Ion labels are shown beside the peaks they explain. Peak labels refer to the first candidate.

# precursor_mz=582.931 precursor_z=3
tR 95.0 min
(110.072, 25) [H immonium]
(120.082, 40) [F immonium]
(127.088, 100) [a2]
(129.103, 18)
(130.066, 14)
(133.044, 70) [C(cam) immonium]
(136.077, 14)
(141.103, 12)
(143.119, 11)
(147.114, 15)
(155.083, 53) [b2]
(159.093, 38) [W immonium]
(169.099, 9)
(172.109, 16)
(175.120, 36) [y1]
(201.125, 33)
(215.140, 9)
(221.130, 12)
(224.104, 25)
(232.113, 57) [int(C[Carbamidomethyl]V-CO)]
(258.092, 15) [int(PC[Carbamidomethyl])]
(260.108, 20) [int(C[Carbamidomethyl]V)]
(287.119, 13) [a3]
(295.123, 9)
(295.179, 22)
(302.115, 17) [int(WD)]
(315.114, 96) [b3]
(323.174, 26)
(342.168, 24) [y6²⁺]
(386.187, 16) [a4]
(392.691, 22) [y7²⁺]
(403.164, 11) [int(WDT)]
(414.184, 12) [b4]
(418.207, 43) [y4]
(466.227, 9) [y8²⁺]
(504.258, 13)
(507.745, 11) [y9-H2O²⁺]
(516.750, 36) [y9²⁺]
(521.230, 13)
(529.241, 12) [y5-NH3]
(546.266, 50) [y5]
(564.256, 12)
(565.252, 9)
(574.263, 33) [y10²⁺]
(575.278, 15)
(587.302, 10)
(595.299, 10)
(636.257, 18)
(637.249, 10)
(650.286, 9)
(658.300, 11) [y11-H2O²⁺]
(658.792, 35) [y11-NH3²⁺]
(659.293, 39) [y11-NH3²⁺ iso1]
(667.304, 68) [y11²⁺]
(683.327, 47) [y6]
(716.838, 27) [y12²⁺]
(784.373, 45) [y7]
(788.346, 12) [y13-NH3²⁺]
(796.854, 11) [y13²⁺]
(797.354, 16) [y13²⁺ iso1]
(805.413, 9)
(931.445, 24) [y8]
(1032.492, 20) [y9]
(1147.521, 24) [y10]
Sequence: GPC[Carbamidomethyl]VWDTFTHQGGER
Probability correct: 0.99
Formula: C75H107N23O24S
Monoisotopic mass: 1745.7580 Da
Bonds covered: 11 of 14
Protein: Cytosolic beta-glucosidase (GBA3, Q9H227)
Position in protein: 28-42
Measured neutral mass: 1745.771 Da
Residues whose order the peaks leave open: G1-P2, G12-E14

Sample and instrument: The biological material was derived from Homo sapiens. The sample: method: Q Exactive, LC-MS/MS. Proteins were subjected to digestion with trypsin. Fragmented by HCD.